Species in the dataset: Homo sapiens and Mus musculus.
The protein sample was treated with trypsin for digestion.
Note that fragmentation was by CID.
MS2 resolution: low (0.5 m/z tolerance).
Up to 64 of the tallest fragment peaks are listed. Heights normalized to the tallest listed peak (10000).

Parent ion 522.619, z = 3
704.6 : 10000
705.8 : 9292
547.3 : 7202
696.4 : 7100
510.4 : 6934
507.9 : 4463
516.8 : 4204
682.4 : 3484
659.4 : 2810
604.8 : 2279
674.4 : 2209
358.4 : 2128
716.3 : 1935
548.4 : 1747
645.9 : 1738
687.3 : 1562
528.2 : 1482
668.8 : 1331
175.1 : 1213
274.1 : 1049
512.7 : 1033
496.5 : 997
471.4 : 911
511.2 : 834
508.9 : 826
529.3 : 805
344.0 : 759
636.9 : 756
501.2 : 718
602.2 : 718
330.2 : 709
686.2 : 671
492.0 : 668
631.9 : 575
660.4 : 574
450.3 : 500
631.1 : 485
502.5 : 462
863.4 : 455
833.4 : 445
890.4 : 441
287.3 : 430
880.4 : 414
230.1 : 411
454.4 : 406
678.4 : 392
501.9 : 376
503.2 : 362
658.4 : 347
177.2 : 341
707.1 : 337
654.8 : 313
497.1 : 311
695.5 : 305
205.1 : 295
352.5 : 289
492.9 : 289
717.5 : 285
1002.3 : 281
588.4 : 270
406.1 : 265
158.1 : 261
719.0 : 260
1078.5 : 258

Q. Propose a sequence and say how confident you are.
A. [TMT6plex]-QIGMGFRPSSTR (confident, 99%)

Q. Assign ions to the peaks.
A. y1 +R at 175.1; y4 +SST at 450.3; y5 +P at 547.3; y5^2 at 274.1; y11^2 at 604.8; b1 +[TMT6plex]-Q at 358.4; b2 +I at 471.4; b3 +G at 528.2; b4 +M at 659.4; b5 +G at 716.3; b6 +F at 863.4; b7^2 +R at 510.4; b10^2 +PSS at 645.9; b11^2 +T at 696.4; y1-NH3 at 158.1; b11-H2O^2 at 687.3; p-H2O^3 at 516.8; b4 M+1 at 660.4; b5 M+1 at 717.5

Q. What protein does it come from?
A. RNA-binding protein FXR1 (Fxr1, Q61584, Mus musculus), residues 377 to 388.

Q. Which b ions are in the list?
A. b1, b2, b3, b4, b5, b6, b7, b10 and b11.